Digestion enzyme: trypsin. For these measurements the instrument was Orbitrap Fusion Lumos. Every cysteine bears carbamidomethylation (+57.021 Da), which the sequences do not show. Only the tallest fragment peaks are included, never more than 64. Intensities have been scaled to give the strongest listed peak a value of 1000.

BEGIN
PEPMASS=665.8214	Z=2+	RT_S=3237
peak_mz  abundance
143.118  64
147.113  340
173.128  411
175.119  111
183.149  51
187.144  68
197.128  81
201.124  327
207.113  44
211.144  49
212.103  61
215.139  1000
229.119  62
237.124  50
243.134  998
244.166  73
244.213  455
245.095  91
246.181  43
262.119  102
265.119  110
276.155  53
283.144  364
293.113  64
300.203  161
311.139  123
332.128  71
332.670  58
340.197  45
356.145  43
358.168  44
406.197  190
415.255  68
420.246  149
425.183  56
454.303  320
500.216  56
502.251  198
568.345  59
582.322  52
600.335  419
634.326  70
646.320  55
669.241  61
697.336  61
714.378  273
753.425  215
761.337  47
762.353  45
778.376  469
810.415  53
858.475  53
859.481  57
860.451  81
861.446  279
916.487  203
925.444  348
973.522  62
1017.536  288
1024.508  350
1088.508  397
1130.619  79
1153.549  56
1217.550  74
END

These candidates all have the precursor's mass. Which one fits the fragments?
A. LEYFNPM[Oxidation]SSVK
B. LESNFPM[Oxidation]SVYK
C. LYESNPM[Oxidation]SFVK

A = LEYFNPM[Oxidation]SSVK. Matched b and y ions per candidate: 10 for A, 4 for B and 5 for C.

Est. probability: 99%
Peak assignments:
  147.113 y1 +K
  246.181 y2 +V
  420.246 y4 +SS
  332.670 y6^2 +PM[Oxidation]
  778.376 y7 +N
  925.444 y8 +F
  1088.508 y9 +Y
  1217.550 y10 +E
  243.134 b2 +LE
  406.197 b3 +Y
  600.335 y6-CH4SO
  646.320 y6-H2O
  714.378 y7-CH4SO
  861.446 y8-CH4SO
  1024.508 y9-CH4SO
  1153.549 y10-CH4SO
  215.139 a2
  332.128 internal PM[Oxidation]S
  425.183 internal YFN